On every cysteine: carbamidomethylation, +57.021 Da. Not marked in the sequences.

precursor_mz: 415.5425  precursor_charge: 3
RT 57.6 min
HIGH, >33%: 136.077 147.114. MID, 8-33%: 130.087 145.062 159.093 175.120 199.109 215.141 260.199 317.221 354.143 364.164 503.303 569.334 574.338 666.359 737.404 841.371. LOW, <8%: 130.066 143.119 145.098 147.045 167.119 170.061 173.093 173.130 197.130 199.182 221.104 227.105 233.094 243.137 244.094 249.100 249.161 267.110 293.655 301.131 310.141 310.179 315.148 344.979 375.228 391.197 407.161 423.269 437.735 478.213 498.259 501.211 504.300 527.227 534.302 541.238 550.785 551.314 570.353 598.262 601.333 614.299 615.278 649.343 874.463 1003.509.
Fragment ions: 147.114 = y1, 260.199 = y2, 317.221 = y3, 503.303 = y4, 574.338 = y5, 737.404 = y6, 874.463 = y7, 437.735 = y7++, 1003.509 = y8, 550.785 = y9++, 145.062 = b2, 130.087 = y1-NH3, 199.109 = int(PE-CO), 227.105 = int(PE), 249.100 = int(EH-H2O), 267.110 = int(EH), 301.131 = int(HY), 315.148 = int(AWG), 364.164 = int(PEH), 478.213 = int(YAWG), 501.211 = int(EHYA), 527.227 = int(PEHY), 598.262 = int(PEHYA), 136.077 = immonium Y, 159.093 = immonium W
Sequences that fit:
- GSPEHYAWGIK, probability 99%
Elemental formula: C58H81N15O16
Theoretical neutral mass: 1243.5986 Da
Mass error: +5.7 ppm
Backbone bonds with an ion: 9 of 10
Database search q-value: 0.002
Order taken from the database: G1-S2

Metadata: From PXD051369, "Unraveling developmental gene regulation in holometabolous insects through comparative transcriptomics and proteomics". organism=Bombyx mori. Experimental condition: material: whole animal; time: egg, freshly laid (white); stage: egg. The proteins underwent trypsin digestion. Instrument and fragmentation method: Orbitrap Exploris 480, HCD.